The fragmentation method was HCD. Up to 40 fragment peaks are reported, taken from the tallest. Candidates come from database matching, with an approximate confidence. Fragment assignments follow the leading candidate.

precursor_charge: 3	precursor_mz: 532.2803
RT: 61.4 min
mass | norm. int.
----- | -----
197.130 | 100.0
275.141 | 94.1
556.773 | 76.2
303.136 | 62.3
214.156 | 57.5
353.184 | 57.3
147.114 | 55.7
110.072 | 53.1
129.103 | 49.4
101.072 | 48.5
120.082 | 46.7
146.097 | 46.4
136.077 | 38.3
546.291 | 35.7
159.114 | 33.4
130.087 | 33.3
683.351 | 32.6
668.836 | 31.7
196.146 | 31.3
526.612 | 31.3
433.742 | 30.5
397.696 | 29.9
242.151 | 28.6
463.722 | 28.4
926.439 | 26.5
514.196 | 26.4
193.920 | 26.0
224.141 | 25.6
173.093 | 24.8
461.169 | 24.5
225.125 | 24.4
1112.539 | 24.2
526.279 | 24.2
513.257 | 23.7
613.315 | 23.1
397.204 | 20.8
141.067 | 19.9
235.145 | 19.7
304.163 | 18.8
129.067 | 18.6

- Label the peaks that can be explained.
  147.114 is y_1, 546.291 is y_5, 683.351 is y_6, 926.439 is y_8, 463.722 is y_8^2+, 513.257 is y_9^2+, 1112.539 is y_10, 556.773 is y_10^2+, 613.315 is y_11^2+, 242.151 is b_2, 129.103 is y_1-18, 130.087 is y_1-17, 397.204 is y_7-18^2+, 397.696 is y_7-17^2+, 668.836 is y_12-17^2+, 224.141 is b_2-18, 225.125 is b_2-17, 353.184 is b_3-17, 101.072 is a_1, 214.156 is a_2, 526.279 is p-18^3+, 110.072 is immonium H, 526.612 is p-18^3+ iso1

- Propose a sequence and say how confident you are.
  QLQISVDQHGDNLK (prob. 99%)

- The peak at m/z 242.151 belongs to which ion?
  It is b_2 at m/z 242.151: the first 2 residues (QL), charge 1+.

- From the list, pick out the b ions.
  b2.

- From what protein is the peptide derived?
  Keratin, type II cytoskeletal 4 (KRT4, P19013), residues 336 to 349.